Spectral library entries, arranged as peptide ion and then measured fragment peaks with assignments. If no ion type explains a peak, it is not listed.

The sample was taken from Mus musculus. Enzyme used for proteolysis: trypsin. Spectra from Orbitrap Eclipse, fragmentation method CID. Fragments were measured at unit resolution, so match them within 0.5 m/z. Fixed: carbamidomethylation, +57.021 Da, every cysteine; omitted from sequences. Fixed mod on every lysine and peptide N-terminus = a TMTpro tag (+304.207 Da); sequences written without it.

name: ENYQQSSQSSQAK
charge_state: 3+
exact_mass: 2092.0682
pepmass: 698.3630
mz: [451.34,452.28,476.75,522.43,527.80,562.34,563.76,626.30,635.23,650.44,669.89,678.78,711.39,737.41,777.51,786.45,812.92,821.95,824.52,839.37,840.35,967.43,968.31,1054.53,1269.54,1443.67]
intensity: [49,2,3,41,9,6,2,4,5,10,6,34,4,10,17,14,5,100,9,8,1,11,1,5,5,2]
assignment: ["y1","y1 isotope","y6^2","y2","b6^2","b7-H2O^2","y8^2","b8-H2O^2","b8^2","y3","b9-H2O^2","b9^2","b3","y4","b11-H2O^2","b11^2","b12-H2O^2","b12^2","y5","b4","b4 isotope","b5","b5 isotope","b6","b8","b10"]
Assignment confidence: 0.99

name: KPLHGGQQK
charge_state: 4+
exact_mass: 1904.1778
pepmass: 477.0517
mz: [381.43,400.50,411.30,443.13,451.36,452.56,542.92,571.39,579.43,580.59,584.36,599.89,764.44,765.52,821.51,822.49]
intensity: [9,11,5,34,30,6,36,3,19,4,100,4,2,1,3,1]
assignment: ["b5^3","b6^3","y5^2","b7^3","y1","y1 isotope","b4^2","b5^2","y2","y2 isotope","y8^2","b6^2","y4","y4 isotope","y5","y5 isotope"]
Assignment confidence: 0.99

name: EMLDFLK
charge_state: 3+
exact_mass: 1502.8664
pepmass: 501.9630
mz: [282.71,356.26,388.19,413.65,451.32,452.49,518.31,527.49,564.24,660.38,678.36,793.43,794.39,940.51,941.49]
intensity: [7,8,3,9,100,10,4,79,40,4,5,28,6,30,7]
assignment: ["y2^2","y3^2","b4-H2O^2","y4^2","y1","y1 isotope","b6-H2O^2","b6^2","y2","b3-H2O","b3","b4","b4 isotope","b5","b5 isotope"]
Assignment confidence: 0.98

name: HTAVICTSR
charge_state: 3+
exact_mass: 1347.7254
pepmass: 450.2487
mz: [272.09,307.68,318.76,348.34,357.28,363.28,405.02,413.98,442.27,444.41,523.40,614.42,636.34,637.41,713.39,735.47,736.46,806.43,807.49]
intensity: [17,31,12,22,33,8,13,17,12,100,34,3,37,7,4,29,6,5,3]
assignment: ["b2^2","b3^2","y5^2","b4-H2O^2","b4^2","y3","b5-H2O^2","b5^2","b1","precursor-H2O^3","y4","b3","y5","y5 isotope","b4","y6","y6 isotope","y7","y7 isotope"]
Assignment confidence: 0.99

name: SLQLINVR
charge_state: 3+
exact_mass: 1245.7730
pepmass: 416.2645
mz: [251.24,274.43,307.91,371.86,373.90,388.28,389.37,392.44,430.43,501.52,505.54,537.04,614.70,633.54,746.53,747.50]
intensity: [20,8,44,28,97,64,9,16,26,100,59,4,98,83,28,6]
assignment: ["y4^2","y2","y5^2","y6^2","b4^2","y3","y3 isotope","b1","b5^2","y4","b2","b7^2","y5","b3","b4","b4 isotope"]
Assignment confidence: 0.99